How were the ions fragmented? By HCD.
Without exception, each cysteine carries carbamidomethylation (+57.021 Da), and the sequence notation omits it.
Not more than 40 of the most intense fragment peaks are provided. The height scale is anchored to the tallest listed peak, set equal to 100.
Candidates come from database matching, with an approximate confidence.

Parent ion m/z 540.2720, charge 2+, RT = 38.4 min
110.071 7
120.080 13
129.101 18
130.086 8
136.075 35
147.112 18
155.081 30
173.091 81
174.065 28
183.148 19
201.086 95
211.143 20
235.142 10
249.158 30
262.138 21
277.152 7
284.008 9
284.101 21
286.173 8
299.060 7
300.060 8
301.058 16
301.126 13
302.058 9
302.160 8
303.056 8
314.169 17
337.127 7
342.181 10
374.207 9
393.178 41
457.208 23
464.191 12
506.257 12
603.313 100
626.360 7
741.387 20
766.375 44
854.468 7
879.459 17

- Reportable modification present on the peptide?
  No, none to report.

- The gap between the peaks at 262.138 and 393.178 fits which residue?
  They sit 131.040 apart, and that matches methionine (M) (residue mass 131.040).

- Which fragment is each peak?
  - y1 +K, 147.112
- y2 +D, 262.138
- y3 +M, 393.178
- y4 +I, 506.257
- y5 +P, 603.313
- y5^2+, 302.160
- y6 +Y, 766.375
- y7 +I, 879.459
- b2 +AE, 201.086
- b3 +I, 314.169
- y1-H2O, 129.101
- y1-NH3, 130.086
- a2, 173.091
- a3, 286.173
- int(PI-CO), 183.148
- int(PI), 211.143
- int(IY-CO), 249.158
- int(IY), 277.152
- int(PIM), 342.181
- int(IYP), 374.207
- int(PIMD), 457.208
- immonium Y, 136.075

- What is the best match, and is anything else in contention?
  AEIYPIMDK
ID confidence: secure

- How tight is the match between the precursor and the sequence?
  The calculated m/z equals 540.2757; accordingly, the error equals -6.9 ppm.

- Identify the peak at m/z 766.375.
  m/z 766.375 represents y6, namely the last 6 residues (YPIMDK), charge 1+.

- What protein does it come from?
  Caspase-1 (CASP1, P29466), residues 150 to 158.

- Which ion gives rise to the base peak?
  The peak at m/z 603.313 is assigned to y5, which represents the last 5 residues (PIMDK), charge 1+.